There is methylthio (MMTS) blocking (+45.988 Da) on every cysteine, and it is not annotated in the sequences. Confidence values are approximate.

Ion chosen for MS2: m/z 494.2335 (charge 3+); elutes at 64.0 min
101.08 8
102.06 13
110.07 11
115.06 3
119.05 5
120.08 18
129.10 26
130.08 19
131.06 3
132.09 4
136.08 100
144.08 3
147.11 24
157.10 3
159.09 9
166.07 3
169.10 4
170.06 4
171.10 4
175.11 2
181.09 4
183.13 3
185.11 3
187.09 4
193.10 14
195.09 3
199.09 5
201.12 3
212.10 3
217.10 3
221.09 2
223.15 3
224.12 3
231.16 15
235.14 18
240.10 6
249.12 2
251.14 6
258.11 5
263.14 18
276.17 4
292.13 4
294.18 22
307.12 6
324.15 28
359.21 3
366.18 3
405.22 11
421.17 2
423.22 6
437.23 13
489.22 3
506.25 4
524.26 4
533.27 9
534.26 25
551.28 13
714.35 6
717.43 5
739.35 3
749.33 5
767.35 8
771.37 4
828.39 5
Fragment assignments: 110.07 imm. H, 120.08 imm. F, 136.08 imm. Y, 159.09 imm. W, 193.10 internal GY-28, 221.09 internal GY, 258.11 internal QE, 276.17 y2-18, 292.13 internal YQ, 294.18 y2, 324.15 b2, 405.22 y3-18, 421.17 internal YQE, 423.22 y3, 437.23 b3, 506.25 b4-18, 524.26 b4, 533.27 y4-18, 534.26 y4-17, 551.28 y4, 714.35 y5, 739.35 a7, 749.33 b7-18, 767.35 b7, 771.37 y6, 828.39 y7
Top hit: WHLSEGGYQEFK
Estimated confidence: 0.99
Not ruled out: none in contention
Theoretical neutral mass: 1479.6783 Da | Intensity explained: 58% | Bond coverage: 9 of 11 | Precursor neutral mass: 1479.679 Da

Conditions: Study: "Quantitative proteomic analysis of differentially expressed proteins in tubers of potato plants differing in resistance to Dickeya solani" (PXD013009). The sample analysed here came from Solanum tuberosum. Recorded for this sample: material: tuber tissue. Enzyme: trypsin. Which instrument? Q Exactive.